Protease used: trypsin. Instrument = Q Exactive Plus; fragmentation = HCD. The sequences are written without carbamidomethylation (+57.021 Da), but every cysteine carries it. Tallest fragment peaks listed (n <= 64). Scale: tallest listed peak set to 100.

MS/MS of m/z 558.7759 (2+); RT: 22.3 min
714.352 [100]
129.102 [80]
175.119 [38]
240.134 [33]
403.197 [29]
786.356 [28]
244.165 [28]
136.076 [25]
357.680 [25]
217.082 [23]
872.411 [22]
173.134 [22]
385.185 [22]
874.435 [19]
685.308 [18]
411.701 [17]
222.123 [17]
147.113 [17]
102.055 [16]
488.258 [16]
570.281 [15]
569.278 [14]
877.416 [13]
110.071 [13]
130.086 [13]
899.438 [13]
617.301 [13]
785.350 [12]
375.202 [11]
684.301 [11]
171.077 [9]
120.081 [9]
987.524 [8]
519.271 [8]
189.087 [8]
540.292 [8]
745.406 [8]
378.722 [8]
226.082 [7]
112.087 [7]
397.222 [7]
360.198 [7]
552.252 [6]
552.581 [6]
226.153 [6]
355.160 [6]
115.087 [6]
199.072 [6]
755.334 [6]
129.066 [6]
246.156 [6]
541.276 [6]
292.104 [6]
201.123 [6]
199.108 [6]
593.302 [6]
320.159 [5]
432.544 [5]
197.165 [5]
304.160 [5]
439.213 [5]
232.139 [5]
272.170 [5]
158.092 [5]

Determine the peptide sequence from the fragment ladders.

The precursor at m/z 558.7759 with charge 2+ has a neutral mass of 1115.537 Da.

y ions read from the C-terminal end; the starting point is water plus a proton (19.018):
y1 175.119: +156.101 = R
y2 232.139: +57.020 = G
y3 360.198: +128.059 = Q
y4 488.258: +128.060 = Q
y5 617.301: +129.043 = E
y6 714.352: +97.051 = P
y7 877.416: +163.064 = Y
Delta mass, final y ion to intact peptide (MH+): 239.13 = a gap, not read here

b ladder from the N-terminus, baseline proton = 1.007:
b ion 240.134: +239.127 = a gap, not read here
b ion 403.197: +163.063 = Y

That gives <239.127>YPEQQGR; these steps do not settle the rest.

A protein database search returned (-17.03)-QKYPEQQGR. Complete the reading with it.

The gap of 239.127 is (-17.03)-QK, calculated 239.127.
Peptide mass: 1115.536 Da (calculated).

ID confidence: confident, 99%
Peaks accounted for:
* 175.119 = y1
* 232.139 = y2
* 360.198 = y3
* 488.258 = y4
* 617.301 = y5
* 714.352 = y6
* 357.680 = y6^2+
* 877.416 = y7
* 439.213 = y7^2+
* 240.134 = b2
* 403.197 = b3
* 158.092 = y1-NH3
* 222.123 = b2-H2O
* 385.185 = b3-H2O
* 375.202 = a3
* 355.160 = int(PEQ)
* 102.055 = E immonium
* 112.087 = R-NH3 immonium
* 136.076 = Y immonium